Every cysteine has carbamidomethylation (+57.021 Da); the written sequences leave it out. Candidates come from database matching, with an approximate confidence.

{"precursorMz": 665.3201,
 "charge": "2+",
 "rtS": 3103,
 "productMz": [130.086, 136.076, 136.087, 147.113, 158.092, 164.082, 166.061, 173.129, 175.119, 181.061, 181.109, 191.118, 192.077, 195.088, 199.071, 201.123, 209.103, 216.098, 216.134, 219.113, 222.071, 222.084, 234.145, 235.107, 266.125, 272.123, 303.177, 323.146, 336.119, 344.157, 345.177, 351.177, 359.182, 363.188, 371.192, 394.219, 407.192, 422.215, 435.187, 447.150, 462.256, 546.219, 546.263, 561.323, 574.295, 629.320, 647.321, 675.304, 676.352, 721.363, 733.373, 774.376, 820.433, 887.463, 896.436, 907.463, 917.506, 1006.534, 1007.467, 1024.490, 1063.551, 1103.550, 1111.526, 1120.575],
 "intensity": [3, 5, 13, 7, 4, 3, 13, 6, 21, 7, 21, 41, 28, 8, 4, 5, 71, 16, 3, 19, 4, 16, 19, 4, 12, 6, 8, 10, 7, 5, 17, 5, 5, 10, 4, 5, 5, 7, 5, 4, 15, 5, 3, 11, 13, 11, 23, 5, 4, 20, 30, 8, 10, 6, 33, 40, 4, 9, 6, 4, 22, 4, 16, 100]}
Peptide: AFSQYGDVVESK (almost certain)
Modified residues: none; Formula: C59H88N14O21; Monoisotopic mass: 1328.6248 Da; Mass error: +0.6 ppm; Matched intensity: 31%; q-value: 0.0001; Neutral mass: 1328.626 Da; Order not shown by the fragments: A1-F2
Interpreted peaks: y1-17 = 130.09, immonium Y = 136.08, y1 = 147.11, a2 = 191.12, y2-18 = 216.13, b2 = 219.11, y2 = 234.15, internal-GDV = 272.12, internal-YGD = 336.12, y3-18 = 345.18, y3 = 363.19, internal-GDVV = 371.19, internal-YGDV = 435.19, y4 = 462.26, y5 = 561.32, y6 = 676.35, y7 = 733.37, y8 = 896.44, y9-17 = 1007.47, y9 = 1024.49, y10 = 1111.53
Probably co-isolated: AHGGVSVFGGVGER, 2+, precursor 664.84. Ions: y1 = 175.12, b2 = 209.10, b3 = 266.13, b4 = 323.15, b5 = 422.22, y6 = 574.30, y7 = 721.36, y8 = 820.43, y9 = 907.46, y10 = 1006.53, y11 = 1063.55, y12 = 1120.58

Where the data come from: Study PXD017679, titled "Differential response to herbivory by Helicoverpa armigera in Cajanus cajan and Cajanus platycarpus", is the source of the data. Sample species: Cajanus cajan. The sample: material: leaf. For digestion, trypsin was used. Which instrument? Q Exactive HF.